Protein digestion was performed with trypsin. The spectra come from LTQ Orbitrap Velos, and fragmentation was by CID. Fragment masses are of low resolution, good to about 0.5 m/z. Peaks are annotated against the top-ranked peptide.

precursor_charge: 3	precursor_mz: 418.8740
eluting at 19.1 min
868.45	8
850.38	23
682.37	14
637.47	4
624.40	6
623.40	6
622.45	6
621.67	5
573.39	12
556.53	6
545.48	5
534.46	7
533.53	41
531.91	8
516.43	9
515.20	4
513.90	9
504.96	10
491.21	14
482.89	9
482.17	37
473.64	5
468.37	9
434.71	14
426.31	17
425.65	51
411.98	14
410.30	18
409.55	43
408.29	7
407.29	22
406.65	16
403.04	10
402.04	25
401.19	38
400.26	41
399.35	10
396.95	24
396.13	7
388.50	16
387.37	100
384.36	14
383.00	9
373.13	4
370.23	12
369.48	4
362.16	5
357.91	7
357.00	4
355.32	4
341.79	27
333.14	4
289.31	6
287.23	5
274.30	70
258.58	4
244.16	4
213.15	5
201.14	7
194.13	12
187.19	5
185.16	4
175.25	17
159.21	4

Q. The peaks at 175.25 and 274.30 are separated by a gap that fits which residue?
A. Taking the difference yields 99.05, in agreement with valine (V), residue mass 99.07.

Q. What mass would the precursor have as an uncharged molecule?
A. 1253.600 Da, which is the difference m/z − 1.00728 multiplied by 3.

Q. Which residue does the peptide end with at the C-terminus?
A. R = arginine.

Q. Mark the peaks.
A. 175.25 is y1 | 201.14 is a2 | 274.30 is y2 | 287.23 is y5++ | 341.79 is b6++ | 370.23 is b7++ or y3-NH3 | 387.37 is y3 | 434.71 is b8++ | 491.21 is b9++ | 504.96 is y9-H2O++ | 513.90 is y9++ | 516.43 is y4 | 573.39 is y5 | 682.37 is b6 | 850.38 is b8-H2O | 868.45 is b8

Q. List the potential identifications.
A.
- DIHNSDGEIVR - very strong

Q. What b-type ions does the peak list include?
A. b6, b8 and b9.

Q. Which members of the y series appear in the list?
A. y1, y2, y3, y4, y5 and y9.